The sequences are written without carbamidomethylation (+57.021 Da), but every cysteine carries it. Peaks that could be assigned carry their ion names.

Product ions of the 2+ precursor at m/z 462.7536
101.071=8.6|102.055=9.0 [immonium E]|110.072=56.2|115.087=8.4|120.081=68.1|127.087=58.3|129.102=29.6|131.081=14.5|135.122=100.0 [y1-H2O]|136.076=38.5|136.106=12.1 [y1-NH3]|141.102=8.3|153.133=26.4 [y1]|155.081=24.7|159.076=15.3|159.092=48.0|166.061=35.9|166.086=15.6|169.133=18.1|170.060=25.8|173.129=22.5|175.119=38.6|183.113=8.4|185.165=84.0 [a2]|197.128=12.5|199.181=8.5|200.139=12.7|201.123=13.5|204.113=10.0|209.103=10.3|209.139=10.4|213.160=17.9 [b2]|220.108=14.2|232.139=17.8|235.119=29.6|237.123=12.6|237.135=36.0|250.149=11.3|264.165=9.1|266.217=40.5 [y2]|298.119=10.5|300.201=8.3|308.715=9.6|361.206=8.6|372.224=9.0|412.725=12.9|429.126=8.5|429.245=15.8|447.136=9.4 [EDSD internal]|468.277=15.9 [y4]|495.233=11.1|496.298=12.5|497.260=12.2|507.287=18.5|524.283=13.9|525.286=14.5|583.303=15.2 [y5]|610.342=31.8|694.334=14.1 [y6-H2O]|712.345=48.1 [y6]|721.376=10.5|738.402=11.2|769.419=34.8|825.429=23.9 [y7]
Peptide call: VLEDSDLK[+6.0201] (0.99)
Molecular formula: C33[13C]6H67N9O16 | Error: +2.1 ppm | From protein: Endoplasmic reticulum chaperone BiP (Hspa5, P20029) | Location: 346-353 | Organism: Mus musculus | Observed mass: 923.493 Da | Residues the ladder does not order: S5-D6

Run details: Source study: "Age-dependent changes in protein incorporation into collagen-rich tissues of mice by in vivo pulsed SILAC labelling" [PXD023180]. The sample derives from Mus musculus. The proteins were cleaved with trypsin. For these spectra the fragmentation method was HCD.